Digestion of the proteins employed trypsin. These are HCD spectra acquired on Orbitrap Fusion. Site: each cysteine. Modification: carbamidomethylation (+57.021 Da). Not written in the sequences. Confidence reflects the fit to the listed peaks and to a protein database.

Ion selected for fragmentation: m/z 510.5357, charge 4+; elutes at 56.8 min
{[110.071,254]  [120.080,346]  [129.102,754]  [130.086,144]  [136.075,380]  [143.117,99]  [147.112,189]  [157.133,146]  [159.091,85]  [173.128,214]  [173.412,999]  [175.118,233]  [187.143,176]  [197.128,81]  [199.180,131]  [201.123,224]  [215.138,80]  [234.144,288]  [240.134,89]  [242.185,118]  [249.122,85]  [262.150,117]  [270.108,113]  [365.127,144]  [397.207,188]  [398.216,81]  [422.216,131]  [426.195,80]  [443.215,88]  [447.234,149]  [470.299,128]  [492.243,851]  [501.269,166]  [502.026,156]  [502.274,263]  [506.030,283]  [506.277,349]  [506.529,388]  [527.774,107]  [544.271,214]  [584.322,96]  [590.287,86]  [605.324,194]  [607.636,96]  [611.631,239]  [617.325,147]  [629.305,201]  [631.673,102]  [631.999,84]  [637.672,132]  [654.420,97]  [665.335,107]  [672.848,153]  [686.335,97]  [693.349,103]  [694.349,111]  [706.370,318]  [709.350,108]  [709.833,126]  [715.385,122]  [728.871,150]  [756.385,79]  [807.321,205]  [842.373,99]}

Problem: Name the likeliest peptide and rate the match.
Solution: KEVIIAKDEVAHTLTESR
Estimated confidence: secure, 99%

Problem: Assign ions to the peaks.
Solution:
mz,ion
175.118,y1
262.150,y2
492.243,y4
605.324,y5
706.370,y6
422.216,y7++
629.305,y11++
693.349,y12++
728.871,y13++
637.672,y17+++
470.299,b4
654.420,b6
240.134,b2-H2O
506.030,prec-H2O++++
506.277,prec-NH3++++
110.071,immonium H
506.529,prec-NH3++++ isotope

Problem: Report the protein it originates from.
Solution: RAC-gamma serine/threonine-protein kinase (AKT3, Q9Y243), residues 181 to 198.